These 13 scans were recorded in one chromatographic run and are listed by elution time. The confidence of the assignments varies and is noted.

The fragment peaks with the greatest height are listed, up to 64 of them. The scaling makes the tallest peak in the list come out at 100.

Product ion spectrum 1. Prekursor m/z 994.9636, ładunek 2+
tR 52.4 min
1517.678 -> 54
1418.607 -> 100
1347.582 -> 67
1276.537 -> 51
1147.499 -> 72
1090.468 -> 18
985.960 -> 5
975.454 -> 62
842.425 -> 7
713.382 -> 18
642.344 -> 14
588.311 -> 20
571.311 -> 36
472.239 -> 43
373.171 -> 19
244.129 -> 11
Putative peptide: DKEVVAAEGN(deam)GTNDEAVNR (very strong, 98%)
Share of listed intensity explained: 100% | Species: Pseudomonas putida | Order taken from the database: D1-K2, G11-D14, E15-R19
What each peak is: 588.311 = y5+ | 975.454 = y9+ | 1090.468 = y10+ | 1147.499 = y11+ | 1276.537 = y12+ | 1347.582 = y13+ | 1418.607 = y14+ | 1517.678 = y15+ | 244.129 = b2+ | 373.171 = b3+ | 472.239 = b4+ | 571.311 = b5+ | 642.344 = b6+ | 713.382 = b7+ | 842.425 = b8+ | 985.960 = parent-H2O++

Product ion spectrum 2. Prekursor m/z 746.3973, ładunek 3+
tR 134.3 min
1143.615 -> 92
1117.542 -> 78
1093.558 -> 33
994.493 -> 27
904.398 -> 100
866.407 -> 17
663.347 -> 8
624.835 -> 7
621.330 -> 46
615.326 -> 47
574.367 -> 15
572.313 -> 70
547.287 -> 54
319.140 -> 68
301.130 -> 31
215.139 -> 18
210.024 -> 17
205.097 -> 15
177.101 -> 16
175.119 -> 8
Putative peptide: TGSDRVSYKVPSDQLMVVVR picked at isotope +1 (weak, 60%); alternatively none of these (weak, 40%)
What each peak is: 175.119 = y1+ | 1143.615 = y10+ | 572.313 = y10++ | 866.407 = b8+ | 994.493 = b9+ | 1093.558 = b10+ | 547.287 = b10++

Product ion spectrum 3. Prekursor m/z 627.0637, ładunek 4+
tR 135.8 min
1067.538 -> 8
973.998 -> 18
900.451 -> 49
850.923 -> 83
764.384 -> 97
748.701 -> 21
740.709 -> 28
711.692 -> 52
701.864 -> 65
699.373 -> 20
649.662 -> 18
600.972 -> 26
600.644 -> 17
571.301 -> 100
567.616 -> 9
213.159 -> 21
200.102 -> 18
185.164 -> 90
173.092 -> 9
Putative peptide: ATAQWFVGMDKQPSTGEPLRER picked at isotope +1 (strong, 90%)
Share of listed intensity explained: 52% | Species: Pseudomonas putida | Order taken from the database: A1-T2, A3-Q4, G8-D10, K11-Q12, P13-R22
What each peak is: 571.301 = y10++ | 699.373 = y12++ | 850.923 = y15++ | 567.616 = y15+++ | 900.451 = y16++ | 600.644 = y16+++ | 973.998 = y17++ | 649.662 = y17+++ | 711.692 = y18+++ | 173.092 = b2+ | 200.102 = internal AQ

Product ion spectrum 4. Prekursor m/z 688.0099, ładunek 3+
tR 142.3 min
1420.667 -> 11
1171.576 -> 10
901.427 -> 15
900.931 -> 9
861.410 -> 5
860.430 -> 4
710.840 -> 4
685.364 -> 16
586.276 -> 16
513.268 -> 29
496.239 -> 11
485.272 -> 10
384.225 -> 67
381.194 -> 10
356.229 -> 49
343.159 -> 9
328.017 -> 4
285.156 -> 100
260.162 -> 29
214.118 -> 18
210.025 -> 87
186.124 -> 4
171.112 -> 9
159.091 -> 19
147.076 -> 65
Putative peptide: AEAEHGPAKAEEVTPPWLQ picked at isotope +2 (weak, 60%); alternatively none of these (weak, 40%)
What each peak is: 147.076 = y1+ | 260.162 = y2+ | 1420.667 = b14+ | 710.840 = b14++ | 900.931 = b17++ | 381.194 = internal PPW | 159.091 = imm W | 901.427 = b17++ M+1

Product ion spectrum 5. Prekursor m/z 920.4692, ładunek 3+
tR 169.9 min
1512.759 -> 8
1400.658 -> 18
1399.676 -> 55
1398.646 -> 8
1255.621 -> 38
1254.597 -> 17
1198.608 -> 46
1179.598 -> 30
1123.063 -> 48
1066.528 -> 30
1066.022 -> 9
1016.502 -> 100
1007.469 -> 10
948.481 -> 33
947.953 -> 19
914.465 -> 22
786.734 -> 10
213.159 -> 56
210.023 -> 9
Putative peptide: GTLELNVHSSVEVTEESGELRFVAR picked at isotope +1 (weak, 60%); alternatively none of these (weak, 40%)
What each peak is: 1016.502 = y18++ | 1066.022 = y19++ | 1123.063 = y20++ | 1179.598 = y21++ | 1198.608 = b22-H2O++ | 914.465 = parent-NH3+++ | 1066.528 = y19++ M+1

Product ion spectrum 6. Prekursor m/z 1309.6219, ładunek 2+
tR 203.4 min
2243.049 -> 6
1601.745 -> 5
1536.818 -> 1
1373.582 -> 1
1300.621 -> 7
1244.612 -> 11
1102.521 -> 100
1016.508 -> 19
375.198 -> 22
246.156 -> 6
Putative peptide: LANDPAYAEELADLDQRIEDEAR picked at isotope +1 (weak, 60%); alternatively none of these (weak, 40%)
What each peak is: 246.156 = y2+ | 375.198 = y3+ | 1016.508 = y8+ | 1244.612 = y10+ | 1102.521 = y19++ | 1601.745 = b15+ | 2243.049 = b20+ | 1300.621 = parent-NH3++

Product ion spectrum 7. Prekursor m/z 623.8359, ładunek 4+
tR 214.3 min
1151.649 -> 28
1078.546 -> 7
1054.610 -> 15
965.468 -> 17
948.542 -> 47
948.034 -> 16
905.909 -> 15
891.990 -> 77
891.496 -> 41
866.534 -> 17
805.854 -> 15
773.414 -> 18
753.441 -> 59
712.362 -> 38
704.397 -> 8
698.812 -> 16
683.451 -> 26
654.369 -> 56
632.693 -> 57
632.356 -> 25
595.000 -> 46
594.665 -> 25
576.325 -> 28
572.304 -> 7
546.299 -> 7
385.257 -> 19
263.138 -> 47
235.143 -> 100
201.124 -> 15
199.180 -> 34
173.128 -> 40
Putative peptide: VYIQASLHADELPGMLVAWHLK picked at isotope +1 (weak, 60%); alternatively none of these (weak, 40%)
What each peak is: 654.369 = y5+ | 753.441 = y6+ | 866.534 = y7+ | 1151.649 = y10+ | 576.325 = y10++ | 263.138 = b2+ | 235.143 = a2+

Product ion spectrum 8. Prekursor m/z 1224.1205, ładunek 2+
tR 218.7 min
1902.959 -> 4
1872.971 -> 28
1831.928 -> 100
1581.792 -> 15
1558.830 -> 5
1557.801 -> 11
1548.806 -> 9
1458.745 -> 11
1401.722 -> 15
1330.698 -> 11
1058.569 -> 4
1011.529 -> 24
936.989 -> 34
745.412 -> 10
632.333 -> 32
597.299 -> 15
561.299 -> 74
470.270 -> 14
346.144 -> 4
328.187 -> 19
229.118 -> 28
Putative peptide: GLSAGGTAPWFASNAAEILAPTTSR picked at isotope +1 (strong, 90%)
Share of listed intensity explained: 59% | Species: Pseudomonas putida | Order taken from the database: G1-T7, P9-W10, S13-A15, A16-I18, P21-R25
What each peak is: 561.299 = y5+ | 632.333 = y6+ | 745.412 = y7+ | 1058.569 = y10+ | 1330.698 = y13+ | 1401.722 = y14+ | 1548.806 = y15+ | 1831.928 = y17+ | 1902.959 = y18+ | 597.299 = b8-H2O+

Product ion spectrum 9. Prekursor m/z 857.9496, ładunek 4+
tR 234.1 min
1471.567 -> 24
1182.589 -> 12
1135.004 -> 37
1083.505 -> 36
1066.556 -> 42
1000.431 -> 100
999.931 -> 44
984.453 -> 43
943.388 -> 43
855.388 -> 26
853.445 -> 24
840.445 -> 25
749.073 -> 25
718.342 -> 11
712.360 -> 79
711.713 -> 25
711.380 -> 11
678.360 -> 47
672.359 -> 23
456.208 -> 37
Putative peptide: DNDRLLATLNHLRDLGNTVIVVEHDEDAIR picked at isotope +2 (weak, 40%); alternatively DNDRLLATLNHLRDIGNTVIVVEHDEDAIR picked at isotope +2 (very weak, 20%); alternatively none of these (weak, 40%)
What each peak is (first sequence): 718.342 = y6+ | 855.388 = y7+ | 984.453 = y8+ | 1083.505 = y9+ | 1182.589 = y10+ | 678.360 = b18+++ | 1066.556 = b19++ | 711.380 = b19+++ | 749.073 = b20+++ | 711.713 = b19+++ M+1

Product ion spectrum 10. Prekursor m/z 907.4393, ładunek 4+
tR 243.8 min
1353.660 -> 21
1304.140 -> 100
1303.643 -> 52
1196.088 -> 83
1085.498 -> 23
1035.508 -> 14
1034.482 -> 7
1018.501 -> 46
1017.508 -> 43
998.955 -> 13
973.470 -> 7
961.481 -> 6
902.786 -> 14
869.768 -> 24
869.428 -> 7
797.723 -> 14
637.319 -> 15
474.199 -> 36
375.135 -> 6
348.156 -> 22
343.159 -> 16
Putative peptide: VMNEVAEFVGGTPLLAHNAAFDQKFWDYELGR picked at isotope +2 (weak, 40%); alternatively VMN(deam)EVAEFVGGTPLLAHNAAFDQKFWDYELGR picked at isotope +1 (very weak, 15%); alternatively none of these (weak, 45%)
What each peak is (first sequence): 637.319 = y5+ | 1085.498 = y8+ | 998.955 = y16++ | 1034.482 = y17++ | 1196.088 = y20++ | 797.723 = y20+++ | 1303.643 = y23++ | 869.428 = y23+++ | 474.199 = b4+ | 343.159 = internal NEV | 348.156 = internal AEF | 869.768 = y23+++ M+1 | 1304.140 = y23++ M+1

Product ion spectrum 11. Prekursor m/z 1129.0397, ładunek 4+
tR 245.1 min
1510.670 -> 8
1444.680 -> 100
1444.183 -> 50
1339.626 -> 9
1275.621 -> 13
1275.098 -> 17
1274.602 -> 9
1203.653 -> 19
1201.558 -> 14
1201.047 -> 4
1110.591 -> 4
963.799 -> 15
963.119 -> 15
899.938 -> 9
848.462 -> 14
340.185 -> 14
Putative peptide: IAPIFYNTM(ox)EDAGALPIEFDC(cam)TNLGMGDVIDVYPYKGEVR picked at isotope +3 (weak, 40%); alternatively IAPIFYNTM(ox)EDAGALPIEFDC(cam)SNLAMGDVIDVYPYKGEVR picked at isotope +3 (very weak, 10%); alternatively IAPIFYNTM(ox)EDAGALPIEFDC(cam)TN(deam)LGMGDVIDVYPYKGEVR picked at isotope +2 (very weak, 5%); alternatively none of these (weak, 45%)
What each peak is (first sequence): 848.462 = y7+ | 1110.591 = y9+ | 1201.047 = y21++ | 1274.602 = y22++ | 1444.183 = y25++ | 963.119 = y25+++ | 1510.670 = b14+ | 340.185 = internal PIE | 1201.558 = y21++ M+1 | 1275.098 = y22++ M+1 | 1444.680 = y25++ M+1

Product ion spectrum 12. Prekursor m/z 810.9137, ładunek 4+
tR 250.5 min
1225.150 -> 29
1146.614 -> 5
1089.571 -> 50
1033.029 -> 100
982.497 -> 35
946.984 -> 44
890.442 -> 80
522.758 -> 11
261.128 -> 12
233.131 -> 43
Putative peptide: M(ox)ISSQEVGTLITALGC(cam)GIGREEYNIDKLR picked at isotope +1 (strong, 85%); alternatively none of these (very weak, 15%)
Share of listed intensity explained: 96% | Order taken from the database: M1-I2, S3-V7, G8-L10, G15-R29
What each peak is: 890.442 = y15++ | 946.984 = y16++ | 982.497 = y17++ | 1033.029 = y18++ | 1089.571 = y19++ | 1225.150 = y22++ | 261.128 = b2+ | 233.131 = a2+

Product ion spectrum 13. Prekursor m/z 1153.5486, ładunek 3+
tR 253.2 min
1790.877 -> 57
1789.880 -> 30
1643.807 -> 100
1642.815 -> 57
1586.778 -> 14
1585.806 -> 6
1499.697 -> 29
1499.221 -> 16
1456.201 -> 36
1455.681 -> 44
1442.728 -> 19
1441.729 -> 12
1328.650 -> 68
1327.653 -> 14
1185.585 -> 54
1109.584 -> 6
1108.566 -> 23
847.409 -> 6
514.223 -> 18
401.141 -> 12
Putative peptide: NDGNLFGGSIGYFLTDDVELRLGYDEVHN(deam)AR picked at isotope +1 (weak, 45%); alternatively NDGNLFGGSIGYFLTDDVELRLGYDEVHNAR picked at isotope +2 (very weak, 15%); alternatively TC(cam)SISPDVNDPGFRNVTFDELVENYIEATR (very weak, 10%); alternatively none of these (very weak, 30%)
What each peak is (first sequence): 401.141 = b4+ | 514.223 = b5+ | 1455.681 = b14+

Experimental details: Species: Pseudomonas putida KT2440. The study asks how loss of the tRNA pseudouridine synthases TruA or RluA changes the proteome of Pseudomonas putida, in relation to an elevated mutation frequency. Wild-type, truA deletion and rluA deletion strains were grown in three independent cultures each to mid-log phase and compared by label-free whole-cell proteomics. Experimental condition: strain: PaW85 (KT2440 isogenic); material: whole cells; genotype: rluA deletion; medium: M9 glucose + casamino acids; time: mid-log phase. Peptides were generated by digestion with trypsin. The instrument used was LTQ Orbitrap XL.